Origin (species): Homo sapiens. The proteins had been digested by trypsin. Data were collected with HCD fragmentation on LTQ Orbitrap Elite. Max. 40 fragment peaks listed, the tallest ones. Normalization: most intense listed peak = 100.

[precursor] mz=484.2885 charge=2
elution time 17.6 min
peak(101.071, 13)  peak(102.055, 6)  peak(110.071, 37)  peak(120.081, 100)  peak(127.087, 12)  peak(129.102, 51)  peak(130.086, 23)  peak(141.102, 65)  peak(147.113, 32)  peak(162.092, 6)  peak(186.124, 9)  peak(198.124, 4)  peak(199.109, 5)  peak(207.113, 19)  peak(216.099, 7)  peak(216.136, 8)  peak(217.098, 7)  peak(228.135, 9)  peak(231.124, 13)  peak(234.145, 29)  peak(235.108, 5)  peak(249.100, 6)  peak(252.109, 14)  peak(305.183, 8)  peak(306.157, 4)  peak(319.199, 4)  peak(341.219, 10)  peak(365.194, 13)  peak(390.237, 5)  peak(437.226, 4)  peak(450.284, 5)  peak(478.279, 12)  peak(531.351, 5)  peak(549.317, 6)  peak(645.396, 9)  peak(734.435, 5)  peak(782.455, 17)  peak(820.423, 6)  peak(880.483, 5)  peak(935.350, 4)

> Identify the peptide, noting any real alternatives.
[+57.0215]-KHNLLASK (0.90)

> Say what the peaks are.
- y(1), 147.113
- y(2), 234.145
- y(3), 305.183
- y(5), 531.351
- y(6), 645.396
- y(7), 782.455
- b(1), 186.124
- b(3), 437.226
- b(6), 734.435
- y(1)-H2O, 129.102
- y(1)-NH3, 130.086
- y(2)-H2O, 216.136
- b(2)-NH3, 306.157
- internal-NLL, 341.219
- internal-HNL, 365.194
- internal-HNLL, 478.279
- imm. H, 110.071

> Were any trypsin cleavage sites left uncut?
1 in total, after K1.

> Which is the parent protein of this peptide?
Spectrin beta chain, non-erythrocytic 1 (SPTBN1, Q01082), residues 1478 to 1485.